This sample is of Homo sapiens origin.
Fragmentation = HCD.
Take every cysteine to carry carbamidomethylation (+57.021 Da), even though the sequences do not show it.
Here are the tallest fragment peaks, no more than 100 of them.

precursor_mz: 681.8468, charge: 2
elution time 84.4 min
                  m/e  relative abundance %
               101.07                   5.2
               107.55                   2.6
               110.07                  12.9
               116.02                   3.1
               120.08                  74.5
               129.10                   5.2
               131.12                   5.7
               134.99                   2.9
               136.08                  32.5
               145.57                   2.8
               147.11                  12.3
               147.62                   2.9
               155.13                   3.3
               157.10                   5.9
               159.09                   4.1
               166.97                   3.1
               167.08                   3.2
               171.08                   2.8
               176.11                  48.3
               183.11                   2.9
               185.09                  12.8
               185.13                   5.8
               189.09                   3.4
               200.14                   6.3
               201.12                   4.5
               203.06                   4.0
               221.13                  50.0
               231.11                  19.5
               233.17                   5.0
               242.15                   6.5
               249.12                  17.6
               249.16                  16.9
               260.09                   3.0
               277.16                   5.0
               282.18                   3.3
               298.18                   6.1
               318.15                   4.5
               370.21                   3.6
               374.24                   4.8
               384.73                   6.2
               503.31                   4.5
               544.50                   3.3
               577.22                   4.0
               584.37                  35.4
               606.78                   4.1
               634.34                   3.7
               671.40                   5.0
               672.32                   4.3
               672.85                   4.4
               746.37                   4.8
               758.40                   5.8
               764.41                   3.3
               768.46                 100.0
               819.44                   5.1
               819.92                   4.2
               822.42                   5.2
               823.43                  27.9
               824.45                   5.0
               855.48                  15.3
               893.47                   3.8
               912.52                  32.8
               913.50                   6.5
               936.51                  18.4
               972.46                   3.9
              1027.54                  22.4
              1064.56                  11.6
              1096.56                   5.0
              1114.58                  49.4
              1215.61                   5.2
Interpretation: FTSDGSPSPLGGIK - confident, 99%
PTMs: none
Precursor mass error: -2.7 ppm
Matched intensity: 61%
Precursor neutral mass: 1361.679 Da
Order not fixed by the main ion series: P9-L10, G11-I13
Ion assignments: [(120.08, "immonium F"), (129.10, "y1-H2O"), (147.11, "y1"), (157.10, "internal-SP-CO"), (167.08, "internal-SP-H2O"), (185.09, "internal-SP"), (203.06, "internal-SD"), (221.13, "a2"), (231.11, "b2-H2O"), (249.12, "b2"), (260.09, "internal-SDG"), (298.18, "internal-SPL"), (318.15, "b3-H2O"), (374.24, "y4"), (384.73, "y8(2+)"), (577.22, "b6-H2O"), (584.37, "y6"), (671.40, "y7"), (768.46, "y8"), (855.48, "y9"), (912.52, "y10"), (1027.54, "y11"), (1096.56, "y12-H2O"), (1114.58, "y12"), (1215.61, "y13")]